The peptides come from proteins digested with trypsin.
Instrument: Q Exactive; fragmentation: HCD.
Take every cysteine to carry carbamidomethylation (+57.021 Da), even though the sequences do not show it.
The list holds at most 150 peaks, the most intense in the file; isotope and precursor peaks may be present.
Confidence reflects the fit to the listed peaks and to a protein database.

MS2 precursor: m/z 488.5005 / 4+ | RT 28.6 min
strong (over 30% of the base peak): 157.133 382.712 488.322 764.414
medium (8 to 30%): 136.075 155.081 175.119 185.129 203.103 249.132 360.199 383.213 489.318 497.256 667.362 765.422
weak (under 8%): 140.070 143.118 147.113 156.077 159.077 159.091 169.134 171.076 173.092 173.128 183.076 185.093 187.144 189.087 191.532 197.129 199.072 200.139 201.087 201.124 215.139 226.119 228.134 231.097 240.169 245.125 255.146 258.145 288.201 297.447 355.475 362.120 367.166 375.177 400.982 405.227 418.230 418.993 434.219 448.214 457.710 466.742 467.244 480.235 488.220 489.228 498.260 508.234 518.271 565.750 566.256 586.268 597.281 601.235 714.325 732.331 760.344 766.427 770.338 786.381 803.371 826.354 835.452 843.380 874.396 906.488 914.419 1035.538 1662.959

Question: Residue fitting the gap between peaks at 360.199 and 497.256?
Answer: The interval measures 137.057 and matches histidine (H), residue mass 137.059.

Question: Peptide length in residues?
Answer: A total of 18 residues.

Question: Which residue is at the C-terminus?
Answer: Arginine (R).

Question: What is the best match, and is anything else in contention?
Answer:
1. AIESKCNIEAAPGIHGQR (confidence 99%)

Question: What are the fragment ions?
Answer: y1 at 175.12 | y3 at 360.20 | y4 at 497.26 | y4^2+ at 249.13 | y6 at 667.36 | y7 at 764.41 | y7^2+ at 382.71 | y8 at 835.45 | y8^2+ at 418.23 | y9 at 906.49 | y10 at 1035.54 | y10^2+ at 518.27 | b2 at 185.13 | b7 at 803.37 | y4-NH3 at 480.24 | a2 at 157.13 | PG internal at 155.08 | EA-CO internal at 173.09 | EA-H2O internal at 183.08 | NI-CO internal at 200.14 | EA internal at 201.09 | APG internal at 226.12 | NI internal at 228.13 | PGIH internal at 405.23 | y7^2+ iso1 at 383.21 | y4 iso1 at 498.26 | y7 iso1 at 765.42 | y7 iso2 at 766.43

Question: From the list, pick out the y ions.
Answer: y1, y3, y4, y6, y7, y8, y9 and y10.

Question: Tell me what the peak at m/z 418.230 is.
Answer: Ion: y8^2+. m/z: 418.230. Corresponds to the last 8 residues (APGIHGQR), charge 2+.

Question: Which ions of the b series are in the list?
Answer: b2 and b7.